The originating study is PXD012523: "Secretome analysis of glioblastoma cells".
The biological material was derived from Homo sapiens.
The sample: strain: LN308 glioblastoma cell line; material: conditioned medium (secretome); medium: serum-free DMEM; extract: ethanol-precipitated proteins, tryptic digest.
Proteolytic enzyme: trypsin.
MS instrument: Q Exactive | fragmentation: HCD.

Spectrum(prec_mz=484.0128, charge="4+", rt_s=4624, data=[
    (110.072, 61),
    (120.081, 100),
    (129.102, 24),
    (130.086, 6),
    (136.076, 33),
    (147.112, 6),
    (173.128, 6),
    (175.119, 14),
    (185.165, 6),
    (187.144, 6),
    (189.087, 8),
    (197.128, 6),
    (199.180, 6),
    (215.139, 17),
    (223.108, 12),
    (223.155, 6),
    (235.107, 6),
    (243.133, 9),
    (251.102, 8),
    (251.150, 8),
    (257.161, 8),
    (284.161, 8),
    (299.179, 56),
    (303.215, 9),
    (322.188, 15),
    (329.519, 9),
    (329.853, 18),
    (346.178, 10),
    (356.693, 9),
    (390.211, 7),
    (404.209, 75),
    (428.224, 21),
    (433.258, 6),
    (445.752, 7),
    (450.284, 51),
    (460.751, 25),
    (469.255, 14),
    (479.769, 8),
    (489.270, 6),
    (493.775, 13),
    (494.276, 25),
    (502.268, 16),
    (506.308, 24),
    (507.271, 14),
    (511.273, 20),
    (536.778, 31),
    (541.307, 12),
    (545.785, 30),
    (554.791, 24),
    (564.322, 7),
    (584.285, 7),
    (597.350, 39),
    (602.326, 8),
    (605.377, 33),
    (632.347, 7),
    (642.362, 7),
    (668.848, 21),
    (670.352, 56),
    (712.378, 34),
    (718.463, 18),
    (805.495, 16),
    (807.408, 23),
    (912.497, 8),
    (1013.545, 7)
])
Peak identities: Imm-H = 110.072, Imm-F = 120.081, a1 = 129.102, y1-NH3 = 130.086, y1 = 147.112, internal-LT-CO = 187.144, internal-TS = 189.087, internal-LT-H2O = 197.128, internal-LT = 215.139, internal-HL-CO = 223.155, internal-IE = 243.133, internal-HL = 251.150, y4++ = 299.179, y2 = 303.215, y5++ = 356.693, b6++ = 404.209, b3 = 428.224, y3-NH3 = 433.258, y3 = 450.284, b7++ = 460.751, b8-H2O++ = 502.268, y8++ = 507.271, b8++ = 511.273, b4 = 541.307, b9-H2O++ = 545.785, b9++ = 554.791, y4 = 597.350, b10-H2O++ = 602.326, y10++ = 632.347, b11++ = 668.848, b5 = 670.352, y5 = 712.378, b6 = 807.408, y7 = 912.497, y8 = 1013.545
Potential peptides:
#1 [+57.0215]-VRDIEHLTSLDFFRK - more likely than not, 70%
#2 none of these - less likely, 30%